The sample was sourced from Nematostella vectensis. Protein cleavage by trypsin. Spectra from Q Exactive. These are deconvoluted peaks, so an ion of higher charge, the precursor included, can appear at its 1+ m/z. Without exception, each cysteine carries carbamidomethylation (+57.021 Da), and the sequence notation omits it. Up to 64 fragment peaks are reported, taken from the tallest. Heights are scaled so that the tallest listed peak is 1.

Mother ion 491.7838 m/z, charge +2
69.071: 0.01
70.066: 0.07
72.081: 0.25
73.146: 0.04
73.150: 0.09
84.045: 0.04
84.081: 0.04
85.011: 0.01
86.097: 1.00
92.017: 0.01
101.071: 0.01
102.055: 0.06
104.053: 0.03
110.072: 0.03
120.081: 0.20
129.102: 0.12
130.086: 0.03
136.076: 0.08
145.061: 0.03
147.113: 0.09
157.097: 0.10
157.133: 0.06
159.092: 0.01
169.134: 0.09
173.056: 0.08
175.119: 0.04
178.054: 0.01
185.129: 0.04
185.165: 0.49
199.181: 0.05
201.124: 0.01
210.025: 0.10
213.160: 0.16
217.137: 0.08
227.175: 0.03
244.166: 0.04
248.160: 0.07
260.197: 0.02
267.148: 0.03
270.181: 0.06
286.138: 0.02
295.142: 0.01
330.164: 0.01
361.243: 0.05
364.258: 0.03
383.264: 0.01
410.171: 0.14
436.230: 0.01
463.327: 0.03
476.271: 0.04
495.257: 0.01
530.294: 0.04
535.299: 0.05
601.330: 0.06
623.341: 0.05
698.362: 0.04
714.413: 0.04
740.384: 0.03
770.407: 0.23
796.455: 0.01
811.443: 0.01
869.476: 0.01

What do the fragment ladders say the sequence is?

A precursor at m/z 491.7838 with charge 2+ means a neutral mass of 981.553 Da.

y series read C-terminus first; origin at water plus a proton (19.018):
y1 147.113: +128.095 = K
y2 248.160: +101.047 = T
y3 361.243: +113.083 = L/I
y4 476.271: +115.028 = D
y5 623.341: +147.070 = F
y6 770.407: +147.066 = F
y7 869.476: +99.069 = V
End of the y ladder to MH+: 113.08 = L/I

We match the spectrum to LVFFDITK, calculated mass 981.554 Da. Caveat: nothing in these steps tells L from I.

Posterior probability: 99%
Annotated peaks: 147.113 y1, 248.160 y2, 361.243 y3, 476.271 y4, 623.341 y5, 770.407 y6, 869.476 y7, 213.160 b2, 129.102 y1-H2O, 130.086 y1-NH3, 185.165 a2, 267.148 int FF-CO, 295.142 int FF, 330.164 int DIT, 410.171 int FFD, 72.081 immonium V, 84.081 immonium K-NH3, 86.097 immonium L/I, 120.081 immonium F